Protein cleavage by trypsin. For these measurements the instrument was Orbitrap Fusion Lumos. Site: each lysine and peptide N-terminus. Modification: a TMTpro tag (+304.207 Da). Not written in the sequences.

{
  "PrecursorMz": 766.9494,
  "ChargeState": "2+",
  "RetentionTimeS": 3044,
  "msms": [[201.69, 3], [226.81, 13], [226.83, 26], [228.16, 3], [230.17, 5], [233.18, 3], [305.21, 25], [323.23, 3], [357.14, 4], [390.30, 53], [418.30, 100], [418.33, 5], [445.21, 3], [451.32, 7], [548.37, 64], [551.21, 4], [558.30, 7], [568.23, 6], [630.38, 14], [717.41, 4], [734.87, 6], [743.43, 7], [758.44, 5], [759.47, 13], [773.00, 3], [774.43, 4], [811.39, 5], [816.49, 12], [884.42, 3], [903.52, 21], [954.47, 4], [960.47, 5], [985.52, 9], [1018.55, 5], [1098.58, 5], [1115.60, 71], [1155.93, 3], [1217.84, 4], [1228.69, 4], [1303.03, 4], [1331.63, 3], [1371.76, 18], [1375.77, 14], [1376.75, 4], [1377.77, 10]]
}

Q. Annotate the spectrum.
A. 451.32 (y1 +K) | 548.37 (y2 +P) | 759.47 (y4 +PN) | 816.49 (y5 +G) | 903.52 (y6 +S) | 1018.55 (y7 +N[Deamidated]) | 1115.60 (y8 +P) | 558.30 (y8^2+) | 418.30 (b1 +I) | 630.38 (b3 +PN[Deamidated]) | 717.41 (b4 +S) | 774.43 (b5 +G) | 985.52 (b7 +PN) | 1098.58 (y8-NH3) | 390.30 (a1) | 758.44 (prec-NH3^2+) | 357.14 (int(PN[Deamidated]SG)) | 568.23 (int(PN[Deamidated]SGPN)) | 305.21 (intact tag)

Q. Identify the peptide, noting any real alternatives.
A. IPN[Deamidated]SGPNPK
Probability: 99%
Lower-ranked matches: nothing close

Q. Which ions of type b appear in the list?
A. b1, b3, b4, b5 and b7.

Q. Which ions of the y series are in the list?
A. y1, y2, y4, y5, y6, y7 and y8.

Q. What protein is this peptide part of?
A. Glutamine synthetase (glnA, Q6MR33), residues 345 to 353.